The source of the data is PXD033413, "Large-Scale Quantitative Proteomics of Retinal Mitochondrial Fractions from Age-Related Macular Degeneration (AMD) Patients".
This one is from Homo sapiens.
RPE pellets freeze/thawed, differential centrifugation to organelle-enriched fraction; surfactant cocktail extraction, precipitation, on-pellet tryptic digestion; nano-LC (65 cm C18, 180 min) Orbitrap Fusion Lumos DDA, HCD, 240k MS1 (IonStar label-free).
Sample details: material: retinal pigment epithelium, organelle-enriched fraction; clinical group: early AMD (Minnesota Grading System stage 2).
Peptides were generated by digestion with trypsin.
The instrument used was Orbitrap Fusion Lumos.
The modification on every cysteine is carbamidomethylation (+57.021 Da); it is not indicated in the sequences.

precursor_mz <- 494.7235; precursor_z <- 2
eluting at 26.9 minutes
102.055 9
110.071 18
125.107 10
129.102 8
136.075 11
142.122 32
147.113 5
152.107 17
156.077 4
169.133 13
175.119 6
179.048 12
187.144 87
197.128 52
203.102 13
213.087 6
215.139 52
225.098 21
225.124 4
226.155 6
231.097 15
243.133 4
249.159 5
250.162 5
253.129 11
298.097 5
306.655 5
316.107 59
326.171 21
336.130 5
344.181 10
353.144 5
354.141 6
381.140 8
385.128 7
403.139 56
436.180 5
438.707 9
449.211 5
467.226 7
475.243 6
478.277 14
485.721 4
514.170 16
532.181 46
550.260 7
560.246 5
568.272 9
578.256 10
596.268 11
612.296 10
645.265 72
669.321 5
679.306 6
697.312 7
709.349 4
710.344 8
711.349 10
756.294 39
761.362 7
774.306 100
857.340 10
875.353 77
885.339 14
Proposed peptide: LTELESHC - high, 99%
Mods: only the fixed ones | Elemental formula: C40H65N11O16S | Theoretical neutral mass: 987.4331 Da | Mass error: -0.7 ppm | Intensity explained: 73% | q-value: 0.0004 | Protein: Sodium- and chloride-dependent GABA transporter 2 (SLC6A13, Q9NSD5) | Measured neutral mass: 987.432 Da
Peak identities: 102.055 is imm. E, 110.071 is imm. H, 179.048 is y1, 187.144 is a2, 197.128 is b2-H2O, 203.102 is internal TE-CO, 213.087 is internal TE-H2O, 215.139 is b2, 225.098 is internal SH, 225.124 is internal EL-H2O, 231.097 is internal TE, 243.133 is internal EL, 298.097 is y2-H2O, 316.107 is y2, 326.171 is b3-H2O, 336.130 is internal ESH-H2O, 344.181 is b3, 354.141 is internal ESH, 385.128 is y3-H2O, 403.139 is y3, 467.226 is internal LESH, 485.721 is precursor-H2O++, 514.170 is y4-H2O, 532.181 is y4, 645.265 is y5, 756.294 is y6-H2O, 774.306 is y6, 857.340 is y7-H2O, 875.353 is y7